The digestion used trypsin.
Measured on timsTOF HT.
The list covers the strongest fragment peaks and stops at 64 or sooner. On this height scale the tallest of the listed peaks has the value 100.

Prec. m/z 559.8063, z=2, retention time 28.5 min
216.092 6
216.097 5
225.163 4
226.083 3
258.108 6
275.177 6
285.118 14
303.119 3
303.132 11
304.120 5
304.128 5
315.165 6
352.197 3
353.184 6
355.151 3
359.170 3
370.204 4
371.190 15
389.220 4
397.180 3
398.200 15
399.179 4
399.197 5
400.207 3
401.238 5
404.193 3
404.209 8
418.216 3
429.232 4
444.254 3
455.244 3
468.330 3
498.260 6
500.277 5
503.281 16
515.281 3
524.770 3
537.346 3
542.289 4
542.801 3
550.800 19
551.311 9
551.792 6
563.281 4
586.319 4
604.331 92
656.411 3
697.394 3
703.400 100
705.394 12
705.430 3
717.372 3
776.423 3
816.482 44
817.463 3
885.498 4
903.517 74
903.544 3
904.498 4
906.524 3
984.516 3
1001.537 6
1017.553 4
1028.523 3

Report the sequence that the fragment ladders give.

The precursor sits at m/z 559.8063 with charge 2+, so the neutral mass is 1117.598 Da.

Here is the y series, read from the C-terminus and starting from water plus a proton (19.018):
y(n) 275.177: +256.159 = a gap, perhaps K + Q
y(n) 404.209: +129.032 = E
y(n) 503.281: +99.072 = V
y(n) 604.331: +101.050 = T
y(n) 703.400: +99.069 = V
y(n) 816.482: +113.082 = L/I
y(n) 903.517: +87.035 = S
y(n) 1017.553: +114.036 = N
Beyond the last y ion, up to the whole peptide (MH+): 101.05 = T

Beginning at a proton (1.007), read the b ions from the N-terminus:
b2 216.097: +215.090 = a gap, perhaps N + T, or Q + S
b3 303.132: +87.035 = S
b5 515.281: +212.149 = a gap, perhaps L/I + V

Sequence with mass gaps: TNSLVTVE[256.159]. L = Leu or Ile.

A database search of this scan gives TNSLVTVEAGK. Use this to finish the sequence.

AGK weighs 256.154, for the gap of 256.159.
The whole peptide comes to 1117.598 Da, against 1117.598 measured.

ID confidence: secure
Fragment annotation:
- 216.097: b2
- 258.108: internal EAG
- 275.177: y3
- 285.118: b3-H2O
- 303.132: b3
- 315.165: internal NSL
- 352.197: y7++
- 398.200: b4-H2O
- 401.238: internal SLVT
- 404.209: y4
- 429.232: internal VTVE
- 498.260: b5-NH3
- 500.277: y10-H2O++
- 503.281: y5
- 515.281: b5
- 550.800: p-H2O++
- 586.319: y6-H2O
- 604.331: y6
- 697.394: b7-H2O
- 703.400: y7
- 816.482: y8
- 885.498: y9-H2O
- 903.517: y9
- 1017.553: y10